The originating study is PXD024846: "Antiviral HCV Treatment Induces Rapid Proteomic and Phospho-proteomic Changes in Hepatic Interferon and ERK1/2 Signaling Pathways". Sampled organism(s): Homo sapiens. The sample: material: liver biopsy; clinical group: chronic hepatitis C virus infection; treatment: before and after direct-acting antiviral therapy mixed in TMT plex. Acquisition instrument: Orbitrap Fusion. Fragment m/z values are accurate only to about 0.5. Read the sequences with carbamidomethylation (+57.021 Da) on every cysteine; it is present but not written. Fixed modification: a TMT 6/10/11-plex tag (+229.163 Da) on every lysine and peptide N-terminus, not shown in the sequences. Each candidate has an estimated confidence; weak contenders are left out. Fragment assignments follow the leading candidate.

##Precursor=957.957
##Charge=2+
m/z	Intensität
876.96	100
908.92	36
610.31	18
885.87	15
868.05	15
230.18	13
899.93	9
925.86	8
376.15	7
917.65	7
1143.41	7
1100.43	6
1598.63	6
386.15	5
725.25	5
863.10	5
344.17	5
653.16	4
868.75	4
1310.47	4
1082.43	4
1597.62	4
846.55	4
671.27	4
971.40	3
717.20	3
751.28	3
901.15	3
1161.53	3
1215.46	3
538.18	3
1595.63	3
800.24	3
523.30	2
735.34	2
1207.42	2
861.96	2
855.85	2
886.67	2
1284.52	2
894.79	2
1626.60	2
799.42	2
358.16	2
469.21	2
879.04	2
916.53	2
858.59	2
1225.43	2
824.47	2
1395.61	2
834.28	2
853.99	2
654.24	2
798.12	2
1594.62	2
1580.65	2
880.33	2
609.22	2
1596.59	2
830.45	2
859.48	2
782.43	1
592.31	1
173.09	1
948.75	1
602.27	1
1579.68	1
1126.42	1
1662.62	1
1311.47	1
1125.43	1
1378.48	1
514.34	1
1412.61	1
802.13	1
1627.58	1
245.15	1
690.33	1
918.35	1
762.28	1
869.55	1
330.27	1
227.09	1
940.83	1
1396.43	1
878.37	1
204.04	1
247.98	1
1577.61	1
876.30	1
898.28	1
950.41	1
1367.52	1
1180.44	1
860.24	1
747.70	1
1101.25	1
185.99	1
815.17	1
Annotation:
* 908.92 = precursor-H3PO4++
* 610.31 = y3
* 376.15 = y1
* 1100.43 = y7
* 386.15 = b1
* 725.25 = y4
* 653.16 = b8++
* 1082.43 = y7-H2O
* 971.40 = y6
* 717.20 = b4-H3PO4
* 1215.46 = y8
* 523.30 = y2
* 1207.42 = b8-H3PO4
* 1284.52 = y9-H3PO4
* 602.27 = b3-H3PO4
* 1101.25 = y7 13C
ID: RM(+15.99)S(+79.97)DEFVDSFK 99%
Modifications: oxidation on M2 and phosphorylation on S3 | Molecular formula: C75[13C]8H130N17[15N]2O28PS | Calculated monoisotopic mass: 1913.9000 Da | Bond coverage: 8 of 10 | Protein: Bcl2-associated agonist of cell death (BAD, Q92934) | Residues: 116-126 | Taxon: Homo sapiens | Observed mass: 1913.899 Da | Residues the ladder does not order: M2-S3, F6-V7